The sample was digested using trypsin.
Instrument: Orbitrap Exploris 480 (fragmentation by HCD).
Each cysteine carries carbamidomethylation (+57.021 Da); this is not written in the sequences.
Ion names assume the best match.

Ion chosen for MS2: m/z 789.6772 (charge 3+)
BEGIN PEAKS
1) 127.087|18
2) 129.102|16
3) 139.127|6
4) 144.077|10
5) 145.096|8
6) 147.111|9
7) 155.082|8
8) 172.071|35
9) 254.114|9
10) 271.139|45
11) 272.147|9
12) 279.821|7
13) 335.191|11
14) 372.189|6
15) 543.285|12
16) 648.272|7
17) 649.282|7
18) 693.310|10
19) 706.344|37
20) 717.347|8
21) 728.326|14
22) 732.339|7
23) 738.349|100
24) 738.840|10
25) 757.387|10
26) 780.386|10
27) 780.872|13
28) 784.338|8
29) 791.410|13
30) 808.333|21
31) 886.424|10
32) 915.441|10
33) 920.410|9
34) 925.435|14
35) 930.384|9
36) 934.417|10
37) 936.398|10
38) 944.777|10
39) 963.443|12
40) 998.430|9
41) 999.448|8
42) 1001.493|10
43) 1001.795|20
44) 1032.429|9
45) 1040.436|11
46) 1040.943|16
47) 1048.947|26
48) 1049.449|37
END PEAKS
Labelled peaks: y1 +K at 147.111 | y3 +TS at 335.191 | y6 +NED at 693.310 | y7 +D at 808.333 | y8 +Q at 936.398 | y18++ at 998.430 | y19++ +T at 1048.947 | b2 +NG at 172.071 | b3 +V at 271.139 | b4 +T at 372.189 | y1-H2O at 129.102 | y9-H2O at 1032.429 | y19-NH3++ at 1040.436 | b3-NH3 at 254.114 | a2 at 144.077 | y19-NH3++ isotope at 1040.943 | y19++ isotope at 1049.449
Top hit: NGVTTSDKDVADNNQDNEDTSK - 0.90
Modifications: none
Calculated monoisotopic mass: 2366.0106 Da
Precursor mass error: -0.3 ppm
Backbone bonds with an ion: 8 of 21
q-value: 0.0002
Precursor neutral mass: 2366.010 Da
Order taken from the database: N1-G2, T5-N14, N17-D19, T20-S21